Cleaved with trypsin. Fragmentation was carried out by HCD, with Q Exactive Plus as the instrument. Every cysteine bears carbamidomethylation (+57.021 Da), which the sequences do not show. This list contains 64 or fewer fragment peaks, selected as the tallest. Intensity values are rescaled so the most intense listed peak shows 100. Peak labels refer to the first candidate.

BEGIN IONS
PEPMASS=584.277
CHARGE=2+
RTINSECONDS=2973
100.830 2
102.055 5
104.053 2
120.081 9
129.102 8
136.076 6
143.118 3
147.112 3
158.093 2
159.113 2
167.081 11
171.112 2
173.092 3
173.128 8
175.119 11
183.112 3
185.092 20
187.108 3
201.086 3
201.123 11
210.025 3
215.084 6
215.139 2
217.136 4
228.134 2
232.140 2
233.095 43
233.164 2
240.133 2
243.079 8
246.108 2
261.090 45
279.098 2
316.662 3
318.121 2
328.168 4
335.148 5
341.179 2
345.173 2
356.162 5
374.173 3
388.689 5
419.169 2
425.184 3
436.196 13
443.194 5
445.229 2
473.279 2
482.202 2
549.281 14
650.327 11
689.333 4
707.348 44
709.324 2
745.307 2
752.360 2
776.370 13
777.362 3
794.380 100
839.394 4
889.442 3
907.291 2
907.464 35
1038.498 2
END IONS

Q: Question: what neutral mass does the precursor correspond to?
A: The value is 1166.539 Da, the product of (m/z − 1.00728) and 2.

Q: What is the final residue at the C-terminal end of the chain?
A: R = arginine.

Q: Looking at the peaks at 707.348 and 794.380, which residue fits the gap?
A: Between the peaks lies a gap of 87.032, matching serine (S), for which the residue mass is 87.032.

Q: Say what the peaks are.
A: y1 +R 175.119; y2 +C 335.148; y3 +T 436.196; y4 +L 549.281; y5 +T 650.327; y6 +G 707.348; y7 +S 794.380; y8 +I 907.464; y9 +M 1038.498; b2 +EM 261.090; b3 +I 374.173; y1-NH3 158.093; y2-NH3 318.121; y3-NH3 419.169; y5-H2O^2 316.662; y6-H2O 689.333; y6-H2O^2 345.173; y7-H2O 776.370; y7-H2O^2 388.689; y8-H2O^2 445.229; b2-H2O 243.079; b3-H2O 356.162; b4-H2O 443.194; a1 102.055; a2 233.095; int. IS-CO 173.128; int. IS-H2O 183.112; int. IS 201.123; int. TL 215.139; int. SGT 246.108; imm. M 104.053

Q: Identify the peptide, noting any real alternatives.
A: EMISGTLTCR 0.99

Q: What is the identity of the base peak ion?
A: It is y7 at m/z 794.380: the last 7 residues (SGTLTCR), charge 1+.

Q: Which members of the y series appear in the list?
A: y1, y2, y3, y4, y5, y6, y7, y8 and y9.